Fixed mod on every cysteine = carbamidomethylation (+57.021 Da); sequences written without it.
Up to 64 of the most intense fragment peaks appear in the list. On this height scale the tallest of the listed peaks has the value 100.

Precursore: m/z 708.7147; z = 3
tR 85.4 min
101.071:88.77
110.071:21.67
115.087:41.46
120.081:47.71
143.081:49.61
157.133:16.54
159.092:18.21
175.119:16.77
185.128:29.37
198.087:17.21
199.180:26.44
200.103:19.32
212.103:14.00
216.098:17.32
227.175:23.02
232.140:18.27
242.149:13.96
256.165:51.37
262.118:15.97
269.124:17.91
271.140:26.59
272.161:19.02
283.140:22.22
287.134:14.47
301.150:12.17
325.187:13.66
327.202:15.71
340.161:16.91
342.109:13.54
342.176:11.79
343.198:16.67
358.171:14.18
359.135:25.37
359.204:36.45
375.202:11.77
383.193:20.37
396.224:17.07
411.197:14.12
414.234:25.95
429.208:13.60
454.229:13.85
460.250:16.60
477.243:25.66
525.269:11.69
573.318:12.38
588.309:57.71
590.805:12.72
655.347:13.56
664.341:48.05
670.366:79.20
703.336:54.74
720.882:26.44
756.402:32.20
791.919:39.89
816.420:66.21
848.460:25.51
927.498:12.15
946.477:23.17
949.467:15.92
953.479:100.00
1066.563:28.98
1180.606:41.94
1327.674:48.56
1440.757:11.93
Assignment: AAQSALAAIFNLHLDQTPSR, probability 99%
Precursor error: +4.7 ppm | Bonds covered: 17 of 19 | From protein: Double-stranded RNA-specific editase 1 (ADARB1, P78563) | Taxon: Homo sapiens | Observed mass: 2123.122 Da
Assigned peaks:
101.071:88.77 imm Q
110.071:21.67 imm H
115.087:41.46 a2
120.081:47.71 imm F
143.081:49.61 b2
157.133:16.54 int AL-CO
159.092:18.21 none
175.119:16.77 y1
185.128:29.37 int AL
198.087:17.21 int QS-H2O
199.180:26.44 none
200.103:19.32 int AQ
212.103:14.00 none
216.098:17.32 int QS
227.175:23.02 none
232.140:18.27 none
242.149:13.96 none
256.165:51.37 int ALA
262.118:15.97 int FN
269.124:17.91 int AQS-H2O
271.140:26.59 b3
272.161:19.02 int SAL
283.140:22.22 none
287.134:14.47 int AQS
301.150:12.17 none
325.187:13.66 none
327.202:15.71 int ALAA
340.161:16.91 b4-H2O
342.109:13.54 none
342.176:11.79 y3-NH3
343.198:16.67 int SALA
358.171:14.18 b4
359.135:25.37 none
359.204:36.45 y3
375.202:11.77 int IFN
383.193:20.37 none
396.224:17.07 none
411.197:14.12 b5-H2O
414.234:25.95 none
429.208:13.60 b5
454.229:13.85 none
460.250:16.60 y4
477.243:25.66 y8(2+)
525.269:11.69 b6-NH3
573.318:12.38 none
588.309:57.71 y5
590.805:12.72 y10(2+)
655.347:13.56 none
664.341:48.05 y11(2+)
670.366:79.20 none
703.336:54.74 y6
720.882:26.44 y12(2+)
756.402:32.20 y13(2+)
791.919:39.89 y14(2+)
816.420:66.21 y7
848.460:25.51 y15(2+)
927.498:12.15 y17(2+)
946.477:23.17 none
949.467:15.92 none
953.479:100.00 y8
1066.563:28.98 y9
1180.606:41.94 y10
1327.674:48.56 y11
1440.757:11.93 y12

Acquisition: The origin of the sample is Homo sapiens. Proteins were digested with trypsin. Acquired on Q Exactive Plus with HCD.